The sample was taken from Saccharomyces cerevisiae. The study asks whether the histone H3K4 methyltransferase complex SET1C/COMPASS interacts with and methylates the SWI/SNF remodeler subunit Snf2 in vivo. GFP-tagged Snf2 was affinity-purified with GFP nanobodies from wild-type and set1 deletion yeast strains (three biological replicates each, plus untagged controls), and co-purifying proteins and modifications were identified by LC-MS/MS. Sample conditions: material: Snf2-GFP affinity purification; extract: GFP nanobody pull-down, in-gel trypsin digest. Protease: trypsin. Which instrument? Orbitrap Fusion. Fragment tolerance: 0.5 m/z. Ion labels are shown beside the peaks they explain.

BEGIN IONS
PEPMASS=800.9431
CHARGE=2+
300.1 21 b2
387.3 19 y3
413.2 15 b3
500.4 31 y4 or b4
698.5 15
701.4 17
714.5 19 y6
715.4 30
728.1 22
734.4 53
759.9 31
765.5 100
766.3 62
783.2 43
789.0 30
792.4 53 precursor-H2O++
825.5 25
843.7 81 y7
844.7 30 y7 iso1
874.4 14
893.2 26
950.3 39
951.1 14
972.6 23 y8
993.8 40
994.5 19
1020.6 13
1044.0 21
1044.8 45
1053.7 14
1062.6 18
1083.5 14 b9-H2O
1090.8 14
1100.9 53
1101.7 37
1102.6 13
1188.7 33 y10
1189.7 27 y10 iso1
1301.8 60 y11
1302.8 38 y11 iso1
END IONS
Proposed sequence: IE[Carbamidomethyl]LSEEETLLVIR (0.75); [Carbamidomethyl]-IELSEEETLLVIR (0.10)
Species: Saccharomyces cerevisiae; Precursor neutral mass: 1599.872 Da